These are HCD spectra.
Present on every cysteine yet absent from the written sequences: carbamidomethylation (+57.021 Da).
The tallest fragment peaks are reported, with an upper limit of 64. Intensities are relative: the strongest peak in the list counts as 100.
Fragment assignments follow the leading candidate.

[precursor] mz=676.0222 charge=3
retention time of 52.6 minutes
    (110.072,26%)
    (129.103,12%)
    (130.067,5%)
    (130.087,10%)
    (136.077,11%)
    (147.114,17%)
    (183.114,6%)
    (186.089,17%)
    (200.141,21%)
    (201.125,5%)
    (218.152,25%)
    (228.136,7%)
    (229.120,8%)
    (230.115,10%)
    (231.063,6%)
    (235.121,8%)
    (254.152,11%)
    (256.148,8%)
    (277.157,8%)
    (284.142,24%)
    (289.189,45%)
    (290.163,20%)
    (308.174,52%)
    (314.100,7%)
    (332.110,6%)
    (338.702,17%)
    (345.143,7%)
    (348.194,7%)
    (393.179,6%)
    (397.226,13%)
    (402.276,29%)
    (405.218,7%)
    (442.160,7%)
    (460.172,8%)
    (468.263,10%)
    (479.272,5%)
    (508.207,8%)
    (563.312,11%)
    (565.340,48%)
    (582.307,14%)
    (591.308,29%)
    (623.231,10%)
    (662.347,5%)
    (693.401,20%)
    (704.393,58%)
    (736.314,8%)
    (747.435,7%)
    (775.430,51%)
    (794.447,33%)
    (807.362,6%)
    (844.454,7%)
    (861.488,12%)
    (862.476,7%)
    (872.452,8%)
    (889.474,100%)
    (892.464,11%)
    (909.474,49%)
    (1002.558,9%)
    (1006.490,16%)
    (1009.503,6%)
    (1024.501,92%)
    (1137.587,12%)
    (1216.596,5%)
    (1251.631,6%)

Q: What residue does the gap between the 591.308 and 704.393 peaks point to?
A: The residue mass of leucine or isoleucine (L/I) is 113.084, which matches the gap of 113.085.

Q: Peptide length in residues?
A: A total of 18 residues.

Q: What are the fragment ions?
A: 147.114 y_1 +K, 218.152 y_2 +A, 289.189 y_3 +A, 402.276 y_4 +L, 565.340 y_5 +Y, 693.401 y_6 +Q, 794.447 y_7 +T, 909.474 y_8 +D, 1024.501 y_9 +D, 1137.587 y_10 +I, 1251.631 y_11 +N, 308.174 b_3 +GLH, 591.308 b_5 +PW, 704.393 b_6 +I, 775.430 b_7 +A, 889.474 b_8 +N, 1002.558 b_9 +I, 129.103 y_1-H2O, 130.087 y_1-NH3, 200.141 y_2-H2O, 201.125 y_2-NH3, 1006.490 y_9-H2O, 290.163 b_3-H2O, 872.452 b_8-NH3, 563.312 a_5, 747.435 a_7, 186.089 int AN, 228.136 int NI, 229.120 int ID, 230.115 int TQ, 231.063 int DD, 235.121 int HP, 256.148 int PW-CO, 277.157 int YL, 284.142 int PW, 314.100 int DDT-H2O, 332.110 int DDT, 345.143 int DTQ, 348.194 int YLA, 393.179 int TQY, 397.226 int PWI, 405.218 int QYL, 460.172 int DDTQ, 468.263 int PWIA, 508.207 int DTQY, 582.307 int PWIAN, 110.072 imm(H), 136.077 imm(Y)

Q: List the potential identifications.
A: GLHPWIANIDDTQYLAAK (0.99)

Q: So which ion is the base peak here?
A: m/z 889.474 is assigned as b_8, that is, the first 8 residues (GLHPWIAN), charge 1+.